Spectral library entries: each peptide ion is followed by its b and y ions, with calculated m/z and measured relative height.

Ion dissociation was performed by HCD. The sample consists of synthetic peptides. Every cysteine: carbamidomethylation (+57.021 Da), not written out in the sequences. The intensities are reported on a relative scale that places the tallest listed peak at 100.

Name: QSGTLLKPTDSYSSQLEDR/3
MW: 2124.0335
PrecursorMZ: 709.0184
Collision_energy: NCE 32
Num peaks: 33
175.119 37 y1
216.098 19 b2
273.119 5 b3
290.146 22 y2
330.669 2 y5 2+
374.167 4 b4
417.701 2 y7 2+
419.188 25 y3
487.251 1 b5
499.233 2 y8 2+
532.273 45 y4
600.335 3 b6
646.330 2 b12 2+
660.331 27 y5
699.313 28 y12 2+
733.362 2 b14 2+
747.363 63 y6
763.360 24 y13 2+
819.902 3 y14 2+
834.395 100 y7
853.933 2 b16 2+
876.444 4 y15 2+
918.455 2 b17 2+
926.968 2 y16 2+
955.479 9 y17 2+
997.458 20 y8
998.995 6 y18 2+
1084.491 21 y9
1128.589 2 b11
1199.517 13 y10
1300.565 9 y11
1397.618 46 y12
1525.713 3 y13

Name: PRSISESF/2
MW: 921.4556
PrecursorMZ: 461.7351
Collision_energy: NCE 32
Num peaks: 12
166.086 100 y1
253.118 37 y2
254.161 8 b2
271.158 4 b5 2+
335.680 6 b6 2+
341.193 6 b3
379.196 3 b7 2+
454.277 17 b4
541.309 24 b5
670.352 78 b6
757.384 30 b7
825.410 1 y7

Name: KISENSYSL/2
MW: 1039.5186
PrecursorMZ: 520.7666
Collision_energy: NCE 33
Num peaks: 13
132.102 75 y1
219.134 100 y2
242.186 5 b2
286.656 1 b5 2+
329.218 4 b3
330.172 4 b6 2+
382.197 2 y3
455.219 5 b8 2+
458.261 7 b4
572.304 10 b5
659.336 50 b6
822.399 26 b7
909.431 19 b8

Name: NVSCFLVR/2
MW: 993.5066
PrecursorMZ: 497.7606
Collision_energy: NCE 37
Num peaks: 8
175.119 20 y1
214.119 12 b2
274.187 6 y2
387.271 7 y3
534.340 14 y4
694.370 20 y5
781.403 100 y6
880.471 3 y7

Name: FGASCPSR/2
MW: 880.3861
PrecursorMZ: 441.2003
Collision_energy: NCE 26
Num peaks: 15
175.119 4 y1
205.097 64 b2
260.121 6 y4 2+
262.151 2 y2
276.134 17 b3
303.637 6 y5 2+
339.155 6 y6 2+
359.204 38 y3
363.166 4 b4
367.666 2 y7 2+
519.234 33 y4
523.197 2 b5
606.266 71 y5
677.304 53 y6
734.325 100 y7

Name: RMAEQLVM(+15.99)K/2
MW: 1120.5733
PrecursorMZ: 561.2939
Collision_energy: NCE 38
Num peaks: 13
147.113 20 y1
244.618 1 b4 2+
288.149 2 b2
294.148 30 y2
308.647 12 b5 2+
359.186 7 b3
365.189 5 b6 2+
393.217 4 y3
488.229 29 b4
616.287 87 b5
729.371 100 b6
828.440 57 b7
975.475 3 b8